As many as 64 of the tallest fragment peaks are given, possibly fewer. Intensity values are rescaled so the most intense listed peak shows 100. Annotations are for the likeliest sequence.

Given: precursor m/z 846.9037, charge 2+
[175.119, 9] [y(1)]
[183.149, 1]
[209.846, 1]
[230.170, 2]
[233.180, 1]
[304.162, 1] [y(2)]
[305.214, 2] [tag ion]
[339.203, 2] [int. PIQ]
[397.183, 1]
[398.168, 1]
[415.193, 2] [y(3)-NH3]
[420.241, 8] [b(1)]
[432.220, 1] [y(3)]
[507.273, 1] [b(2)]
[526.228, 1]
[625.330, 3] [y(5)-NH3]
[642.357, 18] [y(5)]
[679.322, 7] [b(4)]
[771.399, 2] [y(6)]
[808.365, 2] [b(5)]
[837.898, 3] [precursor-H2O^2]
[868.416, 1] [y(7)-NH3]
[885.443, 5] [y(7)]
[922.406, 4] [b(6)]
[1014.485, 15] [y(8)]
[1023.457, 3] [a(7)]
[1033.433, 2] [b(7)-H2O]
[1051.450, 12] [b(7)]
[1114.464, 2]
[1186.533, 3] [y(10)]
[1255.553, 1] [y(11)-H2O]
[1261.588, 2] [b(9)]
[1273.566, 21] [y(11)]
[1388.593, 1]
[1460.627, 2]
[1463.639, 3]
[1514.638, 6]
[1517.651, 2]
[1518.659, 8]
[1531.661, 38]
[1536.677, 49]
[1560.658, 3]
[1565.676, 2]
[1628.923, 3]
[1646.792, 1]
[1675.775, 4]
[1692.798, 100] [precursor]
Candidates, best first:
* (tmtpro)-DSGDENEPIQER	0.99
Modifications: a TMTpro tag on the N-terminus; Mass error: +0.3 ppm; Matched intensity: 63%; Backbone bonds with an ion: 9 of 11; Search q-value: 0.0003; Organism: Python bivittatus; Measured neutral mass: 1691.793 Da

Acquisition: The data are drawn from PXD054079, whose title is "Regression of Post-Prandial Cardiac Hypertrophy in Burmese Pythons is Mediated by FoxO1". Material from Python bivittatus was analysed. The protease here was trypsin. Acquisition was done on Q Exactive HF-X. Where isotope peaks gave a fragment's charge, it was converted to its singly charged m/z.